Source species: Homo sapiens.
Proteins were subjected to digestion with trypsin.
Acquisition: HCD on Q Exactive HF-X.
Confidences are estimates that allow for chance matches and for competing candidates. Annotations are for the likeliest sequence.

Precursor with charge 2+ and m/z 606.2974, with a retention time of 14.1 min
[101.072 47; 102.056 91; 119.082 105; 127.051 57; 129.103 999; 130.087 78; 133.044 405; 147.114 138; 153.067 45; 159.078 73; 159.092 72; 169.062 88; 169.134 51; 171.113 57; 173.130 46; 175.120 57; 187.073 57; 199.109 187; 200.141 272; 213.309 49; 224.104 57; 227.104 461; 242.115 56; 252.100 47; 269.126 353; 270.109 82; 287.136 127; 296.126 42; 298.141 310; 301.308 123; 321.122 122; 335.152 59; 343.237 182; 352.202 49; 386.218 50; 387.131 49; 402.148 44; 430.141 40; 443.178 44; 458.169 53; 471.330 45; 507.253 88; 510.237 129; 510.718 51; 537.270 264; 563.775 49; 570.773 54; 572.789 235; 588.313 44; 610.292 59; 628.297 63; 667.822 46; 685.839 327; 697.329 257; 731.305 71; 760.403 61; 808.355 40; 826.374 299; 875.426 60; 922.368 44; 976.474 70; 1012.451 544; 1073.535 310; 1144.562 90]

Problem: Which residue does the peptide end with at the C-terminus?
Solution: Arginine, R.

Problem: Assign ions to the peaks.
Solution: 175.12 [y1+ +R], 610.29 [y5+], 697.33 [y6+ +S], 826.37 [y7+ +E], 1012.45 [y8+ +W], 570.77 [y9++ +K], 200.14 [b2+ +AK], 386.22 [b3+ +W], 808.36 [y7-H2O+], 510.24 [b9-H2O++], 510.72 [b9-NH3++], 102.06 [Imm-E], 159.09 [Imm-W]

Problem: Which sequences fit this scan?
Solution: AKWESGYNTR
Estimated confidence: 0.99